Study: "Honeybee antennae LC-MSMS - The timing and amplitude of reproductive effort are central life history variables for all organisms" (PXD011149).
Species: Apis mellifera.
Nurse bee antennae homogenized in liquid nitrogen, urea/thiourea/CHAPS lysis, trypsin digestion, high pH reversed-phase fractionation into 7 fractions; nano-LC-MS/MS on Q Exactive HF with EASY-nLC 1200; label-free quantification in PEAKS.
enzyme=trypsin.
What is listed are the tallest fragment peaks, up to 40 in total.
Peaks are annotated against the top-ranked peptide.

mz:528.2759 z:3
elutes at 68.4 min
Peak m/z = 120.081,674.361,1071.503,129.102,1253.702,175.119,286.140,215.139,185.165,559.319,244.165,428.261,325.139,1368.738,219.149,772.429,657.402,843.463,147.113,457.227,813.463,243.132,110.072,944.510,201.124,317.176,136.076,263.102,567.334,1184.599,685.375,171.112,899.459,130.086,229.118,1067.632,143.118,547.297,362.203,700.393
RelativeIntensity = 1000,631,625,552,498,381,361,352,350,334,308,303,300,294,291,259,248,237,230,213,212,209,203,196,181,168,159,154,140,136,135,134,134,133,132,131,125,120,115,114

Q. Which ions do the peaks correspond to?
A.
y1: 147.113
y3: 362.203
y7: 899.459
y9: 1071.503
y10: 1184.599
b2: 171.112
b3: 286.140
y1-H2O: 129.102
y1-NH3: 130.086
a2: 143.118
immonium F: 120.081

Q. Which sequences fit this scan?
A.
1. IGDLLGDFDKFSQK 99%
Looks chimeric with: VFFDMTADTKPVGR/3 at m/z 528.60, with y1 175.119, y4 428.261, y6 657.402, y7 772.429, y8 843.463, y9 944.510